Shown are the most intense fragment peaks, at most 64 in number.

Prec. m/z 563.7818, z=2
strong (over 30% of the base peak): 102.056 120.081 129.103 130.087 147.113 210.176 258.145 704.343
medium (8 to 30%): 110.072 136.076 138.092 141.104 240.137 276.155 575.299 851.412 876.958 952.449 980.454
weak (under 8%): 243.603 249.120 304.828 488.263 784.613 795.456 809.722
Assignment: RMSLSEFEK
Certainty: firm
Modifications: none | Molecular formula: C48H79N13O16S | Calculated monoisotopic mass: 1125.5488 Da | Precursor error: +0.2 ppm | Bond coverage: 5 of 8 | Protein: DNA topoisomerase 4 subunit A (parC, Q45066) | Residues the ladder does not order: R1-L4
Explained peaks: {"y1": 147.113, "y2": 276.155, "b4": 488.263, "b5": 575.299, "b6": 704.343, "b7": 851.412, "b8": 980.454, "y1-H2O": 129.103, "y1-NH3": 130.087, "y2-H2O": 258.145, "y8-H2O": 952.449, "imm. E": 102.056, "imm. F": 120.081}

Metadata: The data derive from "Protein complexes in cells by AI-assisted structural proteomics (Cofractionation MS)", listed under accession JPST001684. This one is from Bacillus subtilis subsp. subtilis str. 168. Sample conditions: strain: 168. The protein sample was treated with trypsin for digestion. The instrument in this experiment was Q Exactive.